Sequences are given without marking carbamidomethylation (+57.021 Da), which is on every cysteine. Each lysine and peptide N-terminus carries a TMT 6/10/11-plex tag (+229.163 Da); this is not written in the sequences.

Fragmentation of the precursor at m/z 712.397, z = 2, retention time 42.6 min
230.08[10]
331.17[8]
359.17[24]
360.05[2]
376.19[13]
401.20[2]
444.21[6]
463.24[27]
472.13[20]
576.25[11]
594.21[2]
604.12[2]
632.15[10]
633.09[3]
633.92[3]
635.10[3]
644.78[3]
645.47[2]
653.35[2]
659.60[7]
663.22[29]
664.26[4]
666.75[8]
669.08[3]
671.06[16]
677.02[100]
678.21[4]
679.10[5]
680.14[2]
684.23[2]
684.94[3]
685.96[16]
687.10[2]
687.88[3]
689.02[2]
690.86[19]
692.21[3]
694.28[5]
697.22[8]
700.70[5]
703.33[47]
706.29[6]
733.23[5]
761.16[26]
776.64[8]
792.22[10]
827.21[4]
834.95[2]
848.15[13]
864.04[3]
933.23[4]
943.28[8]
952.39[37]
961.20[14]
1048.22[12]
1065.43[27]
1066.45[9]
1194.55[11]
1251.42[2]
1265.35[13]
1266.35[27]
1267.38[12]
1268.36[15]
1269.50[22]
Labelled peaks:
331.17: a1
359.17: b1 or y1-NH3
376.19: y1
444.21: a2
463.24: y2
472.13: b2
576.25: y3
604.12: a3
632.15: b3
633.09: b3 13C
663.22: y4
664.26: y4 13C
703.33: precursor-H2O 2+
733.23: a4
761.16: b4
792.22: y5
848.15: b5
943.28: b6-H2O
952.39: y6
961.20: b6
1048.22: b7
1065.43: y7
1066.45: y7 13C
Sequence: EICESISK (firm)
Modifications: only the fixed ones
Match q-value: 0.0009
Organism: Mus musculus
Order not shown by the fragments: none

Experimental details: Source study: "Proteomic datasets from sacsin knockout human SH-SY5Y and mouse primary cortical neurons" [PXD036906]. The material is from Mus musculus. Digestion was done with trypsin. Fragment ions were generated by CID. Fragments were measured at unit resolution, so match them within 0.5 m/z.